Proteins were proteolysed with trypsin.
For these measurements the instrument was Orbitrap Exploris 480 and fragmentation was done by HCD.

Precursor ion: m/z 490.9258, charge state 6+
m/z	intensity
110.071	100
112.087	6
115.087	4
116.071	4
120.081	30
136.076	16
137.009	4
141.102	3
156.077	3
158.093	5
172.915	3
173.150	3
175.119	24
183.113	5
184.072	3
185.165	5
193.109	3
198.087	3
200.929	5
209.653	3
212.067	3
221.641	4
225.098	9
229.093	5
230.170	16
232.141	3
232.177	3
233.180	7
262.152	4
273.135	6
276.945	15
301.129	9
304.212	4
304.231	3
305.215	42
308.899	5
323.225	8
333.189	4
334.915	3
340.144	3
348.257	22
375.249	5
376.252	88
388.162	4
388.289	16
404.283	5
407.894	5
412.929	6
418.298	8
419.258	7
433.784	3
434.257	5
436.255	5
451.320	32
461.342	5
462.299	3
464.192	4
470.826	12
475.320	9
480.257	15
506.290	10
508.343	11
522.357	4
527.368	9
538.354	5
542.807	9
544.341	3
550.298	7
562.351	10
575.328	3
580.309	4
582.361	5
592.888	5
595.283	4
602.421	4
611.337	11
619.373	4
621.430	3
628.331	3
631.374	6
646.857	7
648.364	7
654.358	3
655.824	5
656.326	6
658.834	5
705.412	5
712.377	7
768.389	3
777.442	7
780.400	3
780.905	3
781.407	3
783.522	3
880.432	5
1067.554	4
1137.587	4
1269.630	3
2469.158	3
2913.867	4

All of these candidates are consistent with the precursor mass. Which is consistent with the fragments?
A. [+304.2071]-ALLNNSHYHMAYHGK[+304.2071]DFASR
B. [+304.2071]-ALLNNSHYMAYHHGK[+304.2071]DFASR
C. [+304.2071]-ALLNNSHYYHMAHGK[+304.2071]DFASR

The answer is [+304.2071]-ALLNNSHYYHMAHGK[+304.2071]DFASR, option C.

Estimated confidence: 99%
Matched peaks: y1 = 175.119, y2 = 262.152, y3 = 333.189, y4 = 480.257, y5 = 595.283, y7++ = 542.807, y8++ = 611.337, y8+++ = 407.894, y9++ = 646.857, y10++ = 712.377, y11++ = 780.905, b1 = 376.252, b3 = 602.421, y1-NH3 = 158.093, a1 = 348.257, a2 = 461.342, int. SH = 225.098, int. NN = 229.093, int. HY-CO = 273.135, int. HY = 301.129, int. HMA = 340.144, int. SHY = 388.162, int. HYY = 464.192, H immonium = 110.071, R-NH3 immonium = 112.087, F immonium = 120.081, Y immonium = 136.076, intact tag = 305.215, y11++ 13C = 781.407